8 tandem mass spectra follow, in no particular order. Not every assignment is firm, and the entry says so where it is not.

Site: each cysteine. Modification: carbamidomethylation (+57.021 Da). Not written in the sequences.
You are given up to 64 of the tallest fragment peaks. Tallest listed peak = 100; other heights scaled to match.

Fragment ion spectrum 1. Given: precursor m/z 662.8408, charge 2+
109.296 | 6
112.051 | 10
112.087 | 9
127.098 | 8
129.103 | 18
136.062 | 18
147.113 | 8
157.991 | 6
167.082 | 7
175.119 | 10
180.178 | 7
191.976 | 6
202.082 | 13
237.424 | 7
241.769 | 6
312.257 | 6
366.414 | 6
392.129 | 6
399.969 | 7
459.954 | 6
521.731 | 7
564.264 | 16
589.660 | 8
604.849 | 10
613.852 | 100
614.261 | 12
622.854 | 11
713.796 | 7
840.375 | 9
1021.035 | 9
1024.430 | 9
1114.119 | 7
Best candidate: unidentified
Measured neutral mass: 1323.667 Da

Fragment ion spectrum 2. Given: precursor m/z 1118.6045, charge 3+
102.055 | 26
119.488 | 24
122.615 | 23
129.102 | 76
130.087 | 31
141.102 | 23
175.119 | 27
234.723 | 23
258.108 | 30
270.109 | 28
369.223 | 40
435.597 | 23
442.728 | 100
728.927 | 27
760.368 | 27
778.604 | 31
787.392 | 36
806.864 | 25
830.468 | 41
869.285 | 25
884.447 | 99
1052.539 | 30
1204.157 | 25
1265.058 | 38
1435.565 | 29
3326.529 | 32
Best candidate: not identified
Measured neutral mass: 3352.792 Da

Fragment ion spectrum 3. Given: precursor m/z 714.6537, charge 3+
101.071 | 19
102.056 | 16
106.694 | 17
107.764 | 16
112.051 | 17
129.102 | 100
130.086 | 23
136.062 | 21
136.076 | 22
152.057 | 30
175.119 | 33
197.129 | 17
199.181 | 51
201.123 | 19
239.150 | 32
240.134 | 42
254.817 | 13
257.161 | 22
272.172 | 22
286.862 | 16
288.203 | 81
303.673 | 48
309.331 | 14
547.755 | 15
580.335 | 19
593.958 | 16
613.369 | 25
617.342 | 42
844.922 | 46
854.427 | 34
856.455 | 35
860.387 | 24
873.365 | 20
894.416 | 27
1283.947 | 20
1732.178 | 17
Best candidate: no confident match
Measured neutral mass: 2140.939 Da

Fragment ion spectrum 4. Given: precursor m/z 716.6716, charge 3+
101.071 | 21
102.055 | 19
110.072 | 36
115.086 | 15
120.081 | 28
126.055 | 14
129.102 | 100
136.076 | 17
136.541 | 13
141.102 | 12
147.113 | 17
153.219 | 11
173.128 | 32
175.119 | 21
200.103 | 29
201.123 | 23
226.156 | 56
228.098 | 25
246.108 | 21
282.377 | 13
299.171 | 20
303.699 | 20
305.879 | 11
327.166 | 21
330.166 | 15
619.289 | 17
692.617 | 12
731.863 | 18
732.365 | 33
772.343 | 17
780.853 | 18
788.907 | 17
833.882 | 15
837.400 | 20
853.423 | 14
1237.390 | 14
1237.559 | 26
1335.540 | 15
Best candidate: unidentified
Measured neutral mass: 2146.993 Da

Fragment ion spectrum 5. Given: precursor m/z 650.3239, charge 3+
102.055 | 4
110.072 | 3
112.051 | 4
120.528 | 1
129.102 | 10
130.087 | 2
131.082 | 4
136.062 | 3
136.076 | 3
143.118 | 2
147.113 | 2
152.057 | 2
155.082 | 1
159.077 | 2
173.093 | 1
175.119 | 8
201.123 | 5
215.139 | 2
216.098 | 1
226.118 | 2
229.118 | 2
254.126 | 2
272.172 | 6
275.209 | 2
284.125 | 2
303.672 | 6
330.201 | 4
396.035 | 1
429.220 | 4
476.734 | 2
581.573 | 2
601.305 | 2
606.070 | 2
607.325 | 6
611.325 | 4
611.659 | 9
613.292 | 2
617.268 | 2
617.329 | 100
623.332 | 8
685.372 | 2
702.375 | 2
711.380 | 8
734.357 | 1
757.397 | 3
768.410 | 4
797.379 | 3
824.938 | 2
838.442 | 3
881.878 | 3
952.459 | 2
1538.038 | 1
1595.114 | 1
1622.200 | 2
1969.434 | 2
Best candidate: no peptide assigned
Measured neutral mass: 1947.950 Da

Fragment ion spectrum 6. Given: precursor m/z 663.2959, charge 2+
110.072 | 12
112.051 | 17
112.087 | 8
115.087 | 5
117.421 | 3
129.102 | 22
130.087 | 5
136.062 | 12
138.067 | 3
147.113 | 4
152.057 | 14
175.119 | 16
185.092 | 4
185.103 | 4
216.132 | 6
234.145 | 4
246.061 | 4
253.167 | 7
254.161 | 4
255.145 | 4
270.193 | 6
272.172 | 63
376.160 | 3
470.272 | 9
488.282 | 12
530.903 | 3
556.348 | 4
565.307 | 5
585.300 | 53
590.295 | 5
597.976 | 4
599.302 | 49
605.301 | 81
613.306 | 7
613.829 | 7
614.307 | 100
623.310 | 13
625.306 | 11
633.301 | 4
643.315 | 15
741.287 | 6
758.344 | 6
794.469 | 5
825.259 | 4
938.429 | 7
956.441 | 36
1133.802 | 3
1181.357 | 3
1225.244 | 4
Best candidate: no reliable match
Measured neutral mass: 1324.577 Da

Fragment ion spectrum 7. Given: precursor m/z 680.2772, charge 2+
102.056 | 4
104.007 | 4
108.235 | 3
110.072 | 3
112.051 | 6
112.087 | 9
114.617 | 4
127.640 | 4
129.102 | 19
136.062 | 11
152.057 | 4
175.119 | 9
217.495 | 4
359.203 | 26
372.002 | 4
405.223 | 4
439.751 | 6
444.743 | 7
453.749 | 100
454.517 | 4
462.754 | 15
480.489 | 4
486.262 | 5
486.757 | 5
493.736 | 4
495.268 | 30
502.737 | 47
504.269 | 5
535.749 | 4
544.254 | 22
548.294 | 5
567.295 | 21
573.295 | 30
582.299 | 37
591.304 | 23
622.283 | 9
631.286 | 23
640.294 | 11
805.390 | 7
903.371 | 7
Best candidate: unidentified
Measured neutral mass: 1358.540 Da

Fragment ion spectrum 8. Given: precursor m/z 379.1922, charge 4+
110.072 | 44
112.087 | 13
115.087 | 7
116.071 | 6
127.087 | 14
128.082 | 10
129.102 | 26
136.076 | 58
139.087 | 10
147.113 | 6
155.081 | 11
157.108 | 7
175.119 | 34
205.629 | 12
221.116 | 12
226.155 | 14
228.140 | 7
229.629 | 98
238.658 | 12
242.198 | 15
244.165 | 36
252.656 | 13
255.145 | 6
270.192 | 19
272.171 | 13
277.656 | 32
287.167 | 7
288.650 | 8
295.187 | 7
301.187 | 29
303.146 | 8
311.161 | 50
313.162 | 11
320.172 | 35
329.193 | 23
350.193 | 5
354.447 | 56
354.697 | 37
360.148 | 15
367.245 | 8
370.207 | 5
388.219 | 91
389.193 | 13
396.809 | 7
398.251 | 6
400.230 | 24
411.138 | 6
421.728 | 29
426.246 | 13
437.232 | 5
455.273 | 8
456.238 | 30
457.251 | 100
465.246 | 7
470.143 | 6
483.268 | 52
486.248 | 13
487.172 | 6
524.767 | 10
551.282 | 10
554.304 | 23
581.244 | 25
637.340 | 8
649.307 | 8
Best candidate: no confident match
Measured neutral mass: 1512.740 Da

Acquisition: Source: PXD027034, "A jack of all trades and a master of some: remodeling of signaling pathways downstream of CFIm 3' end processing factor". The biological source of the sample is Homo sapiens. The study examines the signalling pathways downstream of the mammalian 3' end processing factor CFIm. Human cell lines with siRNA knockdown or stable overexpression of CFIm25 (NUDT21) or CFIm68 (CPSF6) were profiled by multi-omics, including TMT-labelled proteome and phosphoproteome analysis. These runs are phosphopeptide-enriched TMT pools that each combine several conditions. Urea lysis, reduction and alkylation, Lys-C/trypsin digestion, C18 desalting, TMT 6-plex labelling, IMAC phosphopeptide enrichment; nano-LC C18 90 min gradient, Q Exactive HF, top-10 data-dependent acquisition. Instrument of acquisition: Q Exactive HF.